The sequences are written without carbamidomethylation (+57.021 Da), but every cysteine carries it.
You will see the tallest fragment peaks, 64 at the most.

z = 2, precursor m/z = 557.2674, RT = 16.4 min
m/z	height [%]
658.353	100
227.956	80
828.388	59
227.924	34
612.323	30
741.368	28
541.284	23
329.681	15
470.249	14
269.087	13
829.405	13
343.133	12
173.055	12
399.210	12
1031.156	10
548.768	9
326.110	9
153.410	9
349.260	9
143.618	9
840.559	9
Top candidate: DGLSEAAAHSR
Confidence in the match: very high
Mods: none | Elemental formula: C44H72N16O18 | Monoisotopic mass: 1112.5210 Da | Explained intensity: 35% | Bonds covered: 7 of 10 | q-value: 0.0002 | Protein match: Bifunctional coenzyme A synthase (Coasy, A0AAX6R193) | Location: 507-517 | Residues whose order the peaks leave open: D1-G2, H9-R11
Peak identities: b2 (173.055), y3 (399.210), y4 (470.249), y5 (541.284), y6 (612.323), y7 (741.368), y8 (828.388)

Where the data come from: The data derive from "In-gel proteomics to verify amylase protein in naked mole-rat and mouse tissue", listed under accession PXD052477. Organisms in this study: Mus musculus and Heterocephalus glaber. The sample: extract: in-gel tryptic digest. Digestion enzyme: trypsin. Fragmentation by HCD; spectra measured on Orbitrap Exploris 480.